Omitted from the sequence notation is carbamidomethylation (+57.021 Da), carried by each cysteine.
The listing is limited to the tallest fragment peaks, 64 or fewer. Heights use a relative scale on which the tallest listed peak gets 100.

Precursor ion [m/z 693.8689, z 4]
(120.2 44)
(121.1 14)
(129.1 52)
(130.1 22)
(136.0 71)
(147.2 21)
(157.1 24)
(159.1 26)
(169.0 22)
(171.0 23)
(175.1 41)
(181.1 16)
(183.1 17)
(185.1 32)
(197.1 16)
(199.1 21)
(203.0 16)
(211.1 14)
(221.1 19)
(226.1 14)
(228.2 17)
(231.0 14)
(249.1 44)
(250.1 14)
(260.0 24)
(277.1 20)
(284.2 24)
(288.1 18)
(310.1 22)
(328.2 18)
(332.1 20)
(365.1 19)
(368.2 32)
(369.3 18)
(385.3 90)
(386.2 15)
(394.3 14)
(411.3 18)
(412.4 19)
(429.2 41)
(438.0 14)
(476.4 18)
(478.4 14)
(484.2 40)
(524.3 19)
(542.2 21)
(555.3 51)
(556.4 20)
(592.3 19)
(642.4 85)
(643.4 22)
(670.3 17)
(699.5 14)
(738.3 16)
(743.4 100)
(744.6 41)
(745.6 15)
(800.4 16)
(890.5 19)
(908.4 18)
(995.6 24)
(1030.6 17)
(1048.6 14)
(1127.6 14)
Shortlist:
1. PTETLQTGSMVKPVSPAGTFTSAVPLR | 0.99
PTMs: none | Error: -2.3 ppm | Intensity explained: 54% | Cleavages seen: 14 of 26 | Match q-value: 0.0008 | Taxon: Rattus norvegicus | Neutral mass: 2771.446 Da | Stretches of unproven order: P1-T2, T7-A17, G18-T19
Labelled peaks: y7 at 743.4; y3 at 385.3; y6 at 642.4; y5 at 555.3; imm(F) at 120.2; b4 at 429.2; y1 at 175.1; y7 iso1 at 744.6; y4 at 484.2; y3-NH3 at 368.2; y1-H2O at 157.1; a2 at 171.0; y6 iso1 at 643.4; b3-H2O at 310.1; b2 at 199.1; b5 at 542.2; y5 iso1 at 556.4; b5-H2O at 524.3; y8 at 890.5; y2 at 288.1; b3 at 328.2; b6 at 670.3; y10-H2O at 1030.6; b2-H2O at 181.1; a8 at 800.4; y3 iso1 at 386.2; y10 at 1048.6; b11-H2O at 1127.6

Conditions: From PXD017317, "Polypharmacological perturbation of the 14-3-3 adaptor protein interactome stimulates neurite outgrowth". This sample is of Rattus norvegicus origin. The sample: material: cortical neuron lysate; time: 7 days in vitro; extract: GST-14-3-3 epsilon pull-down. The peptides result from digestion with trypsin. Spectra from Orbitrap Fusion. Fragment m/z values are accurate only to about 0.5.